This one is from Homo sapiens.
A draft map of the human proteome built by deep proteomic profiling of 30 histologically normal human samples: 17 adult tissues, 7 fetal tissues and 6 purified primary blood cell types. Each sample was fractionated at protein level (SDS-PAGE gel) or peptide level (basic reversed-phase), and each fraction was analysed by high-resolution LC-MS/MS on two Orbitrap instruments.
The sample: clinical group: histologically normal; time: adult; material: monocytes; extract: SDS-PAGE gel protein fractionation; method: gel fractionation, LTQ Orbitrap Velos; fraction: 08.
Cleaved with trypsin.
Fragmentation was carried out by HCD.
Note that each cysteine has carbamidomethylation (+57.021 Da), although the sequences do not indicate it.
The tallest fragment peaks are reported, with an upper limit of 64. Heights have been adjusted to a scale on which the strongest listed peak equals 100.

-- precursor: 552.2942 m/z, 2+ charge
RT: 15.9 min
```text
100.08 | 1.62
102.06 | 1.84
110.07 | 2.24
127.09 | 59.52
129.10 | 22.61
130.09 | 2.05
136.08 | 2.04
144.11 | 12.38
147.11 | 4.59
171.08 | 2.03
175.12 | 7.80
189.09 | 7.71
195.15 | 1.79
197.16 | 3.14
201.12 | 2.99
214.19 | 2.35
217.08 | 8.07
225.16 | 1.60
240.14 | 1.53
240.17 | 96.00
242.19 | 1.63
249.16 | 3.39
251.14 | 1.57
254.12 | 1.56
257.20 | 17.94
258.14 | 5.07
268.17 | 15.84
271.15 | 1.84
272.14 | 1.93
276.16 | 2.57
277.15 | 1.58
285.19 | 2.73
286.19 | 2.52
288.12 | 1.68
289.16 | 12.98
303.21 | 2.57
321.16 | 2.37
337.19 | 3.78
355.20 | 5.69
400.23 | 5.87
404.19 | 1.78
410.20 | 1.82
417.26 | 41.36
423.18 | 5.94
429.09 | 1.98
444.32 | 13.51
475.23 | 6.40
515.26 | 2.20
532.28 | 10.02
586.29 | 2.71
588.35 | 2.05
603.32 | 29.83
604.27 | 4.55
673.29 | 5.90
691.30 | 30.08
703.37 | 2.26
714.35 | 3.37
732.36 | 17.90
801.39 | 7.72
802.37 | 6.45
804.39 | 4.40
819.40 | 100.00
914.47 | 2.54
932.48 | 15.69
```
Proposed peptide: (+43.01)-KLSEADNRK
Certainty: 0.99
Next best: -
Mods: carbamylation on the N-terminus | Precursor error: +0.7 ppm | Intensity explained: 54%
Ions assigned: immonium E at 102.06 | y1-18 at 129.10 | y1-17 at 130.09 | a1 at 144.11 | y1 at 147.11 | int. SE-28 at 189.09 | int. LS at 201.12 | int. SE at 217.08 | b4^2 at 251.14 | a2 at 257.20 | b2-17 at 268.17 | int. NR at 271.15 | b2 at 285.19 | y2-17 at 286.19 | int. SEA at 288.12 | y2 at 303.21 | b3-17 at 355.20 | y3-17 at 400.23 | y7^2 at 410.20 | y3 at 417.26 | y4-17 at 515.26 | y4 at 532.28 | y5-17 at 586.29 | y5 at 603.32 | y6-18 at 714.35 | y6 at 732.36 | y7-17 at 802.37 | y7 at 819.40 | y8-18 at 914.47 | y8 at 932.48